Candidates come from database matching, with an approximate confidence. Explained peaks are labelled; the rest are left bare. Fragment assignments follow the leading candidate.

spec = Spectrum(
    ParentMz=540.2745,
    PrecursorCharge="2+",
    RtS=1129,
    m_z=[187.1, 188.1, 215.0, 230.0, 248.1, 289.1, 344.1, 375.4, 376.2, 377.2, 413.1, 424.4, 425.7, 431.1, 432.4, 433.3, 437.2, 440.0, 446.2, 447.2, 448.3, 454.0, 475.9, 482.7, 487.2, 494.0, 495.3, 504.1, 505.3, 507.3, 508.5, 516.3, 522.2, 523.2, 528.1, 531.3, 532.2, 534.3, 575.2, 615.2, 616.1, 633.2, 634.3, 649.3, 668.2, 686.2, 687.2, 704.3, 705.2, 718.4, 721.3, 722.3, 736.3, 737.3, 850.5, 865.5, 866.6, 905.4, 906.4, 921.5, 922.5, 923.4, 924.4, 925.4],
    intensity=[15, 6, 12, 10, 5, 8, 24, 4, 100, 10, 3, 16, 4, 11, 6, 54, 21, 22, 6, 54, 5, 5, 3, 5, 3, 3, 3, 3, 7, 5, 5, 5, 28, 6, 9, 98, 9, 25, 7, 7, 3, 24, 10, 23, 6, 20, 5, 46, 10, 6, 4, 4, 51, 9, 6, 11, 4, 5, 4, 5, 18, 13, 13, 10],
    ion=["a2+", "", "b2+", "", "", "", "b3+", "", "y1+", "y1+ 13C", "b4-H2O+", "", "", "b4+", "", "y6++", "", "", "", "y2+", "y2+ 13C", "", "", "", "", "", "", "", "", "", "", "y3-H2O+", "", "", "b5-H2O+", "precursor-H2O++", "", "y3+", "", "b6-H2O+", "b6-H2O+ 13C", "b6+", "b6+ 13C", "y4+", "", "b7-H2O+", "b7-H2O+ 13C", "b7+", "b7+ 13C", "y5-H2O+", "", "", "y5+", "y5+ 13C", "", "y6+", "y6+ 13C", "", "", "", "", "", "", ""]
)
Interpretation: DVESDSAK(tmt)
How sure: almost certain
Mods: a TMT 6/10/11-plex tag on K8
Chemical formula: C41[13C]4H75N10[15N]O19
Monoisotopic mass: 1078.5345 Da
Error: -0.1 ppm
Intensity explained: 69%
Bonds covered: 6 of 7
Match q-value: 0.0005
Measured neutral mass: 1078.534 Da
Residues whose order the peaks leave open: D1-V2

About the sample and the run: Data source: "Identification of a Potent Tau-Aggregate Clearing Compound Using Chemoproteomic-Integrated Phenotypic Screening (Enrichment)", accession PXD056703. Species: Homo sapiens. Sample conditions: strain: SH-SY5Y; material: cell lysate; extract: streptavidin enrichment of probe-labelled proteins. The peptides result from digestion with trypsin. Fragmentation was carried out by CID, with Orbitrap Fusion Lumos as the instrument. Fragment masses are of low resolution, good to about 0.5 m/z.